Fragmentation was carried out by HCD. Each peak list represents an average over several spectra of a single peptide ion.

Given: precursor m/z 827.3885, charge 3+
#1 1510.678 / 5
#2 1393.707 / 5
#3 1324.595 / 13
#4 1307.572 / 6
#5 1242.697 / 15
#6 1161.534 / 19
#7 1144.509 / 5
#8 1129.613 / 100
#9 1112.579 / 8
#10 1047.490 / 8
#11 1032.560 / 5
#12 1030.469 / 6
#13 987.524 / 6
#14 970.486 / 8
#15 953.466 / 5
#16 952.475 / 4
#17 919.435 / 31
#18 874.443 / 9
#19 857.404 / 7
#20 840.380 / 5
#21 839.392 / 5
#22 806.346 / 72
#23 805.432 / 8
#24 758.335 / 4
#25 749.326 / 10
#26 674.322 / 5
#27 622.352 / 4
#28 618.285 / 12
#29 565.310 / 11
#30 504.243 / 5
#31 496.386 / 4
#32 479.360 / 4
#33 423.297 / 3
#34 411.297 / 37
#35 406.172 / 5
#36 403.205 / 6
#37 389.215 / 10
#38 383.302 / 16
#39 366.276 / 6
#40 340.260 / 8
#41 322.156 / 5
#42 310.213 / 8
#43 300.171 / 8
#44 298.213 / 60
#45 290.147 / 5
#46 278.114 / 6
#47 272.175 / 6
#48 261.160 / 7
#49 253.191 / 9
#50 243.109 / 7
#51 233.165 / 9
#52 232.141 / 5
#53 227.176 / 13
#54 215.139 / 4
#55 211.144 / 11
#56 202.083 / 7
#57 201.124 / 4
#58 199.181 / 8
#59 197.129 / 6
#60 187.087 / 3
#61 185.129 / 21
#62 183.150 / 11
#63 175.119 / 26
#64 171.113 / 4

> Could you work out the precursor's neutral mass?
2479.144 Da, i.e. (m/z − 1.00728) × 3.

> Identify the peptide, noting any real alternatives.
SNN(deam)GSSPLVLWYNQLGMNDVDR
Chance of being right: 95%

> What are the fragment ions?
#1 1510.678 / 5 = y12
#2 1393.707 / 5 = ?
#3 1324.595 / 13 = y11
#4 1307.572 / 6 = y11-NH3
#5 1242.697 / 15 = ?
#6 1161.534 / 19 = y10
#7 1144.509 / 5 = y10-NH3
#8 1129.613 / 100 = ?
#9 1112.579 / 8 = ?
#10 1047.490 / 8 = y9
#11 1032.560 / 5 = ?
#12 1030.469 / 6 = y9-NH3
#13 987.524 / 6 = ?
#14 970.486 / 8 = b10
#15 953.466 / 5 = b10-NH3
#16 952.475 / 4 = b10-H2O
#17 919.435 / 31 = y8
#18 874.443 / 9 = ?
#19 857.404 / 7 = b9
#20 840.380 / 5 = b9-NH3
#21 839.392 / 5 = b9-H2O
#22 806.346 / 72 = y7
#23 805.432 / 8 = ?
#24 758.335 / 4 = b8
#25 749.326 / 10 = y6
#26 674.322 / 5 = ?
#27 622.352 / 4 = ?
#28 618.285 / 12 = y5
#29 565.310 / 11 = ?
#30 504.243 / 5 = y4
#31 496.386 / 4 = ?
#32 479.360 / 4 = ?
#33 423.297 / 3 = internal PLVL
#34 411.297 / 37 = ?
#35 406.172 / 5 = internal YNQ
#36 403.205 / 6 = ?
#37 389.215 / 10 = y3
#38 383.302 / 16 = ?
#39 366.276 / 6 = ?
#40 340.260 / 8 = ?
#41 322.156 / 5 = ?
#42 310.213 / 8 = internal PLV
#43 300.171 / 8 = ?
#44 298.213 / 60 = ?
#45 290.147 / 5 = y2
#46 278.114 / 6 = ?
#47 272.175 / 6 = ?
#48 261.160 / 7 = ?
#49 253.191 / 9 = ?
#50 243.109 / 7 = ?
#51 233.165 / 9 = ?
#52 232.141 / 5 = ?
#53 227.176 / 13 = ?
#54 215.139 / 4 = ?
#55 211.144 / 11 = ?
#56 202.083 / 7 = b2
#57 201.124 / 4 = ?
#58 199.181 / 8 = ?
#59 197.129 / 6 = ?
#60 187.087 / 3 = ?
#61 185.129 / 21 = ?
#62 183.150 / 11 = ?
#63 175.119 / 26 = y1
#64 171.113 / 4 = ?

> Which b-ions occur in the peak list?
b2, b8, b9 and b10.

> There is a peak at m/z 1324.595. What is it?
m/z 1324.595 is identified as y11, representing the last 11 residues (YNQLGMNDVDR), charge 1+.

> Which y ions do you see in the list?
y1, y2, y3, y4, y5, y6, y7, y8, y9, y10, y11 and y12.

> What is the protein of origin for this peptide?
Phosphoenolpyruvate synthase (ppsA, P23538), residues 2 to 23.